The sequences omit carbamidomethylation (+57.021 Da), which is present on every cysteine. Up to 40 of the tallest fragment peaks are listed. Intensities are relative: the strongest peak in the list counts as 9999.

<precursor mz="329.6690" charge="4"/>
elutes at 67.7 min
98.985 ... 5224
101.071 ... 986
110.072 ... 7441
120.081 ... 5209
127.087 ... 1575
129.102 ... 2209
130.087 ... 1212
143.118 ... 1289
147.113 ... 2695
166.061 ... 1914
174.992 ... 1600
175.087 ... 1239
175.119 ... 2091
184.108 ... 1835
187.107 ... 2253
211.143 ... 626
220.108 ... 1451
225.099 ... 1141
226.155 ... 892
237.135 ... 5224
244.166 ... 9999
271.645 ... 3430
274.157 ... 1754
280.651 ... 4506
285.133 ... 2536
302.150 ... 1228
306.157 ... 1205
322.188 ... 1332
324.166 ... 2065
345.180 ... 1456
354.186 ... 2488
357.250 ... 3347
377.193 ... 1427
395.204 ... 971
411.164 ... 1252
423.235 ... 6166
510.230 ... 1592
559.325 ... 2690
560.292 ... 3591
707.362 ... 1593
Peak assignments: 175.12 (y1 +R), 322.19 (y2 +F), 423.24 (y3 +T), 560.29 (y4 +H), 280.65 (y4²⁺), 707.36 (y5 +F), 354.19 (y5²⁺), 237.14 (b2 +VH), 324.17 (b3 +S), 395.20 (b4 +A), 510.23 (b5 +D), 271.65 (y4-H2O²⁺), 345.18 (y5-H2O²⁺), 306.16 (b3-H2O), 377.19 (b4-H2O), 225.10 (int(HS)), 285.13 (int(FH)), 411.16 (int(HSAD)), 110.07 (imm H), 120.08 (imm F)
Top candidate: VHSADVFHTFR (0.99)
Modified residues: none; Precursor mass error: -0.0 ppm; Bonds covered: 9 of 10; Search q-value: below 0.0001; Order taken from the database: V1-H2

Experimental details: Organism(s): Mus musculus. Sample details: material: inferior vena cava tissue; time: postoperative day 7. Digestion was done with trypsin. MS instrument: Q Exactive HF.